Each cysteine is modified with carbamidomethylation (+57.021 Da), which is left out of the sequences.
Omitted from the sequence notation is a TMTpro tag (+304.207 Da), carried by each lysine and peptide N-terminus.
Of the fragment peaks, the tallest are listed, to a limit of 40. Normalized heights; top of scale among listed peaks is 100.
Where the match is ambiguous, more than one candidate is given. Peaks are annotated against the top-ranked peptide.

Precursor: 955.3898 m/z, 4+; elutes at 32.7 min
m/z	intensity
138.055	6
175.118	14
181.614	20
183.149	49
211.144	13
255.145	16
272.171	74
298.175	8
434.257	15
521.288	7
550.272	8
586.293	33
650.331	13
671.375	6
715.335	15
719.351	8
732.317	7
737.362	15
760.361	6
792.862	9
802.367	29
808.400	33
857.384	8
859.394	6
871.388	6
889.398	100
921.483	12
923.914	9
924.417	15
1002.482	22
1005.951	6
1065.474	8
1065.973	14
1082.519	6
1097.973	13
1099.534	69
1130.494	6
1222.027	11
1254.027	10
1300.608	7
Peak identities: 175.12 [y1 +R]; 272.17 [y2 +P]; 586.29 [y5 +GQE]; 715.34 [y6 +E]; 802.37 [y7 +S]; 889.40 [y8 +S]; 1002.48 [y9 +I]; 1099.53 [y10 +P]; 550.27 [y10(2+)]; 1300.61 [y13 +GGS]; 434.26 [b1 +E]; 521.29 [b2 +S]; 650.33 [b3 +E]; 737.36 [b4 +S]; 808.40 [b5 +A]; 921.48 [b6 +L]; 255.15 [y2-NH3]; 871.39 [y8-H2O]; 1082.52 [y10-NH3]; 719.35 [b4-H2O]; 183.15 [internal-PI-CO]; 211.14 [internal-PI]; 298.18 [internal-SPI]
Proposed peptide: ESESALM[+15.9949]EDRDES[+79.9663]EVS[+79.9663]DEGGSPISSEGQEPR
Chance of being right: 55%
Runners-up: ESESALM[+15.9949]EDRDES[+79.9663]EVSDEGGS[+79.9663]PISSEGQEPR, probability 20%; ESESALM[+15.9949]EDRDESEVS[+79.9663]DEGGS[+79.9663]PISSEGQEPR, probability 20%
The peaks do not settle the modification site.
Measured neutral mass: 3817.530 Da

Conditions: The sample originates from Homo sapiens. Conditions of this sample: strain: RPE1; material: cells; tmt mix: wild type and Cdh1 mutant, barasertib and untreated. Protein digestion was performed with trypsin. The peptide ions were fragmented by HCD; the mass spectrometer was Orbitrap Eclipse.